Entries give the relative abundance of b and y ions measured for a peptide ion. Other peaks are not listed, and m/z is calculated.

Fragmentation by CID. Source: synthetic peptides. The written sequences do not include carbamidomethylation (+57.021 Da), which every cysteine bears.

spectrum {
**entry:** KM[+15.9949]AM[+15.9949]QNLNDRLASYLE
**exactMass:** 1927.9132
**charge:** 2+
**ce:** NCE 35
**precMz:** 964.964
# Product m/z	RA	assignment
709.848	8.0	b12++
718.362	4.0	y12++
753.364	12.0	b13++
827.399	12.0	y14++
834.895	12.0	b14++
851.462	28.0	y7
891.437	52.0	b15++
900.916	100.0	y15++
1078.466	12.0	b9
1307.659	4.0	y11
1653.790	4.0	y14
}

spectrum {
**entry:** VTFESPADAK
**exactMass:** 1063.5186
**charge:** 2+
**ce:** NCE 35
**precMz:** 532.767
# Product m/z	RA	assignment
201.123	21.0	b2
218.150	5.0	y2
333.177	1.0	y3
348.192	4.0	b3
432.709	52.0	y8++
477.234	14.0	b4
483.232	17.0	y9++
501.267	23.0	y5
564.266	3.0	b5
588.299	36.0	y6
717.341	29.0	y7
732.356	2.0	b7
847.383	9.0	b8
864.410	100.0	y8
918.420	2.0	b9
965.457	8.0	y9
}

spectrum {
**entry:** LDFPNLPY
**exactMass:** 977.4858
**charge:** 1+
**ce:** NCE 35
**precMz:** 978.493
# Product m/z	RA	assignment
392.218	1.0	y3
587.282	7.0	b5
603.314	18.0	y5
700.366	100.0	b6
750.382	16.0	y6
797.419	7.0	b7
}

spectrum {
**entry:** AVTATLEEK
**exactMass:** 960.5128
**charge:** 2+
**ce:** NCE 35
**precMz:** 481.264
# Product m/z	RA	assignment
147.113	2.0	y1
171.113	19.0	b2
272.160	7.0	b3
276.155	3.0	y2
343.198	3.0	b4
396.211	25.0	y7++
405.198	10.0	y3
444.245	5.0	b5
445.745	3.0	y8++
518.282	7.0	y4
557.329	4.0	b6
619.330	16.0	y5
686.372	3.0	b7
690.367	16.0	y6
791.415	100.0	y7
815.415	3.0	b8
}

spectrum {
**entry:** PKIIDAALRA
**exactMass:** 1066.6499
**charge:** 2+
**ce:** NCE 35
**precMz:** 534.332
# Product m/z	RA	assignment
226.155	29.0	b2
246.156	2.0	y2
339.239	30.0	b3
355.216	3.0	b7++
359.240	4.0	y3
430.277	9.0	y4
452.323	16.0	b4
485.806	32.0	y9++
489.808	47.0	b9++
501.314	42.0	y5
567.350	24.0	b5
616.341	40.0	y6
638.387	6.0	b6
709.424	3.0	b7
729.425	72.0	y7
822.508	4.0	b8
842.509	100.0	y8
970.604	2.0	y9
}

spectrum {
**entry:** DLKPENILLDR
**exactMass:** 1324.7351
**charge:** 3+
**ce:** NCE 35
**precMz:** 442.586
# Product m/z	RA	assignment
175.119	5.0	y1
202.119	2.0	y3++
227.637	6.0	b4++
229.118	11.0	b2
258.661	30.0	y4++
290.146	13.0	y2
315.203	10.0	y5++
349.179	10.0	b6++
357.213	14.0	b3
372.224	6.0	y6++
403.230	100.0	y3
405.721	60.0	b7++
436.745	25.0	y7++
454.266	14.0	b4
462.263	57.0	b8++
485.272	3.0	y8++
516.314	90.0	y4
518.805	10.0	b9++
549.319	35.0	y9++
576.319	2.0	b10++
583.309	4.0	b5
605.861	4.0	y10++
629.398	2.0	y5
697.352	44.0	b6
810.436	38.0	b7
923.520	1.0	b8
}

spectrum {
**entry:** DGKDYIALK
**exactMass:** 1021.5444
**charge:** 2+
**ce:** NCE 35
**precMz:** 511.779
# Product m/z	RA	assignment
147.113	1.0	y1
260.197	4.0	y2
301.151	2.0	b3
331.234	6.0	y3
416.178	6.0	b4
425.755	14.0	y7++
444.318	4.0	y4
454.266	100.0	y8++
579.241	2.0	b5
607.381	14.0	y5
692.325	6.0	b6
722.408	37.0	y6
763.362	9.0	b7
876.446	11.0	b8
}

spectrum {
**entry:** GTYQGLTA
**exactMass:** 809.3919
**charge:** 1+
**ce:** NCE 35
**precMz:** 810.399
# Product m/z	RA	assignment
304.187	2.8	y3
450.198	5.6	b4
489.267	16.7	y5
507.220	4.2	b5
620.304	88.9	b6
652.330	13.9	y6
721.352	100.0	b7
753.378	1.4	y7
}

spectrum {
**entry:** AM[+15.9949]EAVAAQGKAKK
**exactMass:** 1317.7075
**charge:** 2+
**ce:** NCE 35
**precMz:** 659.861
# Product m/z	RA	assignment
348.122	22.2	b3
419.159	22.2	b4
518.228	11.1	b5
531.361	22.2	y5
550.825	22.2	y11++
586.808	44.4	b12++
624.342	22.2	y12++
730.457	33.3	y7
788.361	11.1	b8
801.494	100.0	y8
900.562	55.6	y9
971.600	22.2	y10
973.477	11.1	b10
1044.514	22.2	b11
1100.642	22.2	y11
1172.609	33.3	b12
}

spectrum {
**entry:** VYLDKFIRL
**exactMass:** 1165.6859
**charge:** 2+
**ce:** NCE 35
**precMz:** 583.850
# Product m/z	RA	assignment
263.139	44.0	b2
288.203	13.0	y2
338.729	14.0	y5++
376.223	7.0	b3
396.242	15.0	y6++
401.287	19.0	y3
452.784	100.0	y7++
491.250	17.0	b4
518.303	54.0	b8++
534.316	93.0	y8++
548.355	73.0	y4
619.345	4.0	b5
676.450	63.0	y5
766.413	8.0	b6
791.477	78.0	y6
879.497	7.0	b7
904.561	76.0	y7
1067.625	4.0	y8
}

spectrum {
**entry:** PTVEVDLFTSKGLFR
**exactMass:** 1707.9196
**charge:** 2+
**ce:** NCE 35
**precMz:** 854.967
# Product m/z	RA	assignment
298.176	3.0	b3
322.187	5.0	y2
427.219	23.0	b4
435.271	4.0	y3
478.272	3.0	y8++
492.293	33.0	y4
526.287	13.0	b5
534.814	5.0	y9++
592.327	4.0	y10++
620.388	17.0	y5
637.835	2.0	b12++
641.314	36.0	b6
694.377	4.0	b13++
706.383	17.0	y12++
707.420	40.0	y6
754.398	9.0	b7
755.917	34.0	y13++
806.441	15.0	y14++
808.468	72.0	y7
901.467	8.0	b8
955.536	90.0	y8
1002.514	5.0	b9
1068.620	80.0	y9
1089.546	3.0	b10
1183.647	100.0	y10
1217.641	7.0	b11
1274.663	3.0	b12
1282.715	45.0	y11
1387.747	6.0	b13
1411.758	26.0	y12
1510.826	7.0	y13
1534.815	6.0	b14
1611.874	2.0	y14
}

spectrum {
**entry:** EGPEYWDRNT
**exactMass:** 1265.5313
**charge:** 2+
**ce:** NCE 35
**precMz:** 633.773
# Product m/z	RA	assignment
234.108	4.4	y2
284.124	4.4	b3
346.162	6.7	y5++
390.210	31.1	y3
413.167	15.6	b4
427.693	4.4	y6++
492.215	6.7	y7++
505.237	44.4	y4
517.222	8.9	b8++
540.741	62.2	y8++
569.252	20.0	y9++
574.244	48.9	b9++
576.230	26.7	b5
691.316	100.0	y5
854.379	42.2	y6
877.336	11.1	b7
983.422	4.4	y7
1033.437	8.9	b8
}

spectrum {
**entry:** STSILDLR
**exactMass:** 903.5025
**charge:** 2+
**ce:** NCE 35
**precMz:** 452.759
# Product m/z	RA	assignment
175.119	11.0	y1
189.087	28.0	b2
258.661	13.0	y4++
276.119	12.0	b3
288.203	32.0	y2
358.719	13.0	y6++
389.203	18.0	b4
403.230	34.0	y3
409.243	7.0	y7++
502.287	15.0	b5
516.314	74.0	y4
617.314	11.0	b6
629.398	22.0	y5
716.430	100.0	y6
730.398	5.0	b7
}

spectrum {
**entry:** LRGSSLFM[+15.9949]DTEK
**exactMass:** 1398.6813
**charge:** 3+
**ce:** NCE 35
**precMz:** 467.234
# Product m/z	RA	assignment
147.113	2.0	y1
270.192	1.0	b2
276.155	4.0	y2
307.685	26.0	b6++
320.136	12.0	y5++
377.203	4.0	y3
381.219	33.0	b7++
393.671	100.0	y6++
414.246	2.0	b4
450.213	9.0	y7++
454.737	32.0	b8++
492.230	18.0	y4
493.729	3.0	y8++
501.278	17.0	b5
512.250	5.0	b9++
537.245	3.0	y9++
562.774	1.0	b10++
614.362	65.0	b6
627.295	15.0	b11++
639.265	66.0	y5
643.806	2.0	y11++
761.430	7.0	b7
786.334	53.0	y6
}